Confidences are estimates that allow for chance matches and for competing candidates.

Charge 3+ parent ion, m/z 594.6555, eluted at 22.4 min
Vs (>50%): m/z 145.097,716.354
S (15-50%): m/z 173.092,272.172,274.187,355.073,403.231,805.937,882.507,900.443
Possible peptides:
* TAPLRSQKPSPTDEVR | high, 90%
Mods: none | Calculated mass: 1780.9432 Da | Matched intensity: 80% | Backbone bonds with an ion: 5 of 15 | Neutral mass: 1780.945 Da
Fragment annotation: a2 at 145.10; y6 at 716.35; y8 at 900.44; b2 at 173.09; y2 at 274.19; b8 at 882.51; y3 at 403.23

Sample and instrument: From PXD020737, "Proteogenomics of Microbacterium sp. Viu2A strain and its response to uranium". The biological material was derived from Microbacterium sp. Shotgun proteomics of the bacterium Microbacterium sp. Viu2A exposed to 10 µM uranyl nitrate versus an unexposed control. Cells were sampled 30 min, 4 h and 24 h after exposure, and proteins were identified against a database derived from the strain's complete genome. Proteolysis was carried out with trypsin. Instrument for these spectra: Q Exactive HF.